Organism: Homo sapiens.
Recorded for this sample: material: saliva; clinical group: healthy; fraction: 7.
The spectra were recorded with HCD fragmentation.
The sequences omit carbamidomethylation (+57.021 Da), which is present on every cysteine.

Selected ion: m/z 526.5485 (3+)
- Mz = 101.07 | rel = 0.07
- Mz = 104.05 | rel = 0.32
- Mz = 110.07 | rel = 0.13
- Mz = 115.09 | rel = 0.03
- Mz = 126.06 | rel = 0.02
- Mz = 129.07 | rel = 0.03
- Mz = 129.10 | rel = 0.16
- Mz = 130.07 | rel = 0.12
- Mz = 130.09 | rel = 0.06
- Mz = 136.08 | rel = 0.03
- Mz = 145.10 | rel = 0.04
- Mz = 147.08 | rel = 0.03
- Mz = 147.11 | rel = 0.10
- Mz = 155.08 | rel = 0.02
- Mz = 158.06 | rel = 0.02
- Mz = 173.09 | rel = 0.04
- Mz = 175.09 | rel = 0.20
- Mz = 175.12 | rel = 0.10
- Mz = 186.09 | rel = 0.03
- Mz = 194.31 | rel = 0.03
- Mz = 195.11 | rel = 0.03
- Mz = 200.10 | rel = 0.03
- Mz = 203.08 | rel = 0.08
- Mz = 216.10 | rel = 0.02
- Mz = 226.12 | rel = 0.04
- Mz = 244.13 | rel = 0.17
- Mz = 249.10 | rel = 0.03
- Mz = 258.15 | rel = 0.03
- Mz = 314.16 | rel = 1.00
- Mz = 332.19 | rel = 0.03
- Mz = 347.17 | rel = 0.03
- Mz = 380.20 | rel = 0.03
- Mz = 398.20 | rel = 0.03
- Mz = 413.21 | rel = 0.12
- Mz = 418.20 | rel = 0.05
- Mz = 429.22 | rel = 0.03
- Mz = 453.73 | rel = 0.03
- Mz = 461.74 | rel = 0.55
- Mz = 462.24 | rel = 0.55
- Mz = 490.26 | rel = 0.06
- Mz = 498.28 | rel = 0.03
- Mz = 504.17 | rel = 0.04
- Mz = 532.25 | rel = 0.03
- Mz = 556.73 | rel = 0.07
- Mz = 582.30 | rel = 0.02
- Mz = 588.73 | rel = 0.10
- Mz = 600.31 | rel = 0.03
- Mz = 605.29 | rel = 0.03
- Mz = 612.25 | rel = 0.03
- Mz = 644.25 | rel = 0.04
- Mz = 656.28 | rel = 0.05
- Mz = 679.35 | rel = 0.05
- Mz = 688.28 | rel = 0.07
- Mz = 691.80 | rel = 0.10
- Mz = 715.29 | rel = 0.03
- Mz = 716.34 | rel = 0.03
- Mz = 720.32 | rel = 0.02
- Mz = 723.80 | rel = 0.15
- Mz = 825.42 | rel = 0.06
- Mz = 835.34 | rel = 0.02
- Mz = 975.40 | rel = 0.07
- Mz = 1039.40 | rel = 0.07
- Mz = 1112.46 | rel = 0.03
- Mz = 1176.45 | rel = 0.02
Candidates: {"MAAQHGM(+15.99)DDDGTGQK": "99%"}
Modified residues: oxidation on M7
Elemental formula: C60H96N20O26S2
Monoisotopic mass: 1576.6246 Da
Mass error: -0.6 ppm
Explained intensity: 37%
Bond coverage: 10 of 14
Species: Homo sapiens
Fragment assignments: 104.05 (Imm-M), 175.09 (a2), 129.10 (y1-H2O), 723.80 (y14²⁺), 110.07 (Imm-H), 588.73 (y11²⁺), 691.80 (y14-CH4SO²⁺), 147.11 (y1), 203.08 (b2), 101.07 (Imm-Q), 688.28 (y13²⁺), 556.73 (y11-CH4SO²⁺), 975.40 (y10-CH4SO), 1039.40 (y10), 490.26 (y5), 130.09 (y1-NH3), 656.28 (y13-CH4SO²⁺), 644.25 (y12-NH3²⁺), 1112.46 (y11-CH4SO), 332.19 (y3), 605.29 (y6), 715.29 (y14-NH3²⁺), 258.15 (y2-NH3), 1176.45 (y11), 720.32 (y7), 835.34 (y8), 216.10 (internal GTG)